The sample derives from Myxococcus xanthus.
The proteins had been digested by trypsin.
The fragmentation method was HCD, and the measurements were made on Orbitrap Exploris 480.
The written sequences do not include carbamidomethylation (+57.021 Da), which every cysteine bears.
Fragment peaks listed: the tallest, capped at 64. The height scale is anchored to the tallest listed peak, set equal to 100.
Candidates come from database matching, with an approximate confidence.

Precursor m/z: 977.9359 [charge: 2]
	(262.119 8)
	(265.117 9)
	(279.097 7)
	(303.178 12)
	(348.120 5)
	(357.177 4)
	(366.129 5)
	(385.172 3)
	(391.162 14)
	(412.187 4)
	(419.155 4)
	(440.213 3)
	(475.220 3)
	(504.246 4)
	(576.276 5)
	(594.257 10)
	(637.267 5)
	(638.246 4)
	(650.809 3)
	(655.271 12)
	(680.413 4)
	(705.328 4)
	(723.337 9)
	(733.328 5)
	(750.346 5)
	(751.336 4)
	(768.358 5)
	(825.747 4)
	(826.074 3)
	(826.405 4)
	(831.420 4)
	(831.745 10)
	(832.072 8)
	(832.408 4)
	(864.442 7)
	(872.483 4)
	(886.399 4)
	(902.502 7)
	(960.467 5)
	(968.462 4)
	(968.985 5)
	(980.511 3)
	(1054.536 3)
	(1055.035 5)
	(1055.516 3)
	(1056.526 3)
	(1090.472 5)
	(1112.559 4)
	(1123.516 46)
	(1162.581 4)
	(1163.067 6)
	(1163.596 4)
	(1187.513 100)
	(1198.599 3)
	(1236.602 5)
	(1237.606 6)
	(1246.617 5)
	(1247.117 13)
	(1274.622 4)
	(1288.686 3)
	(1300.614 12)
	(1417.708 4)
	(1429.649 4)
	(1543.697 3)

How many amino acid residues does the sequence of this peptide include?
Length: 17 residues.

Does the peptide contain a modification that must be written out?
Reportable modification: yes; oxidation on M9.

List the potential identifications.
TYFNELPGM(+15.99)YFTGDGAR
Match confidence: firm

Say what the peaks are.
y3 = 303.178, y5 = 475.220, y6 = 576.276, y7 = 723.337, y8 = 886.399, y10 = 1090.472, y11 = 1187.513, y11++ = 594.257, y12 = 1300.614, y12++ = 650.809, y13 = 1429.649, y14 = 1543.697, b2 = 265.117, b3 = 412.187, b5 = 655.271, b6 = 768.358, y7-H2O = 705.328, y11-CH4SO = 1123.516, y12-CH4SO = 1236.602, b5-H2O = 637.267, b5-NH3 = 638.246, b6-H2O = 750.346, b6-NH3 = 751.336, FN internal = 262.119, NEL internal = 357.177, FNE internal = 391.162, FNEL internal = 504.246, y12-CH4SO isotope = 1237.606

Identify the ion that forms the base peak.
Peak at m/z 1187.513, assigned y11: the last 11 residues (PGMYFTGDGAR), charge 1+.

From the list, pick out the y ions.
y3, y5, y6, y7, y8, y10, y11, y12, y13 and y14.

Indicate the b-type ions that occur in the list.
b2, b3, b5 and b6.

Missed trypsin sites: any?
No, none.